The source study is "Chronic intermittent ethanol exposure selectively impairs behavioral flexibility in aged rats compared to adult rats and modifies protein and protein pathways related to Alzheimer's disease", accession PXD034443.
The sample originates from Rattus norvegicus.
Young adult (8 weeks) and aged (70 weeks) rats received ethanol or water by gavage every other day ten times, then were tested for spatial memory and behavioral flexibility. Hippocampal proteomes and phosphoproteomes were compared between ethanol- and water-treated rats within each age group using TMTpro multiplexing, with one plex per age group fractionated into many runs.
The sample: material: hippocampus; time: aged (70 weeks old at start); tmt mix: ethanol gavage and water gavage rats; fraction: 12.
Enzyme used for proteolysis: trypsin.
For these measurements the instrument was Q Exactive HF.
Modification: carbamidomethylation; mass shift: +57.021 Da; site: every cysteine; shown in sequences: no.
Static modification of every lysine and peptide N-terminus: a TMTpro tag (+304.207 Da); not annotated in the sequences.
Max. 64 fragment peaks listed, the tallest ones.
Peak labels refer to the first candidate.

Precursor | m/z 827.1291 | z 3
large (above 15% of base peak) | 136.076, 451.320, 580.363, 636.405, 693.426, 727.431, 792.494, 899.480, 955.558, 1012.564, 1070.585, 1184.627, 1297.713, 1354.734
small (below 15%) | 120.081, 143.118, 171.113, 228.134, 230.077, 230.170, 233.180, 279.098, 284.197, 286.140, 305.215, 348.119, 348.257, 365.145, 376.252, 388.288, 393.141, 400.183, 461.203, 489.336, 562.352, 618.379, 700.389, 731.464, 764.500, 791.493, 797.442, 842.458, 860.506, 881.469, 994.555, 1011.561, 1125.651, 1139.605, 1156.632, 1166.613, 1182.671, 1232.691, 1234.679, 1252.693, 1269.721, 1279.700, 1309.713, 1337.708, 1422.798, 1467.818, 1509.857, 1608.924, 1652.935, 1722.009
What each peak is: y1 +K 451.32, y2 +E 580.36, y3 +F 727.43, y4 +D 842.46, y5 +G 899.48, y6 +L 1012.56, y7 +I 1125.65, y8 +G 1182.67, b1 +A 376.25, b2 +L 489.34, b3 +F 636.41, b4 +G 693.43, b5 +V 792.49, b6 +Y 955.56, b7 +D 1070.59, b8 +N 1184.63, b9 +I 1297.71, b10 +G 1354.73, b11 +I 1467.82, y2-H2O 562.35, y5-H2O 881.47, y6-H2O 994.56, b8-H2O 1166.61, b9-H2O 1279.70, b10-NH3 1337.71, a1 348.26, a5 764.50, a8 1156.63, a9 1269.72, int(IG-CO) 143.12, int(IG) 171.11, int(NI) 228.13, int(DN) 230.08, int(YD) 279.10, int(IGI) 284.20, int(LGD) 286.14, int(YDN) 393.14, int(DNIG) 400.18, imm F 120.08, imm Y 136.08, whole tag 305.22
Top hit: ALFGVYDNIGILGDFEK, probability 99%
Chemical formula: C104[13C]14H181N21[15N]4O32
Intensity explained: 90%
Bond coverage: 16 of 16
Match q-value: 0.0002
Protein: Large ribosomal subunit protein mL51 (Mrpl51, A0ABK0LVP0)
Location: 104-120
Protein's organism: Rattus norvegicus
Precursor neutral mass: 2478.365 Da
Order not shown by the fragments: none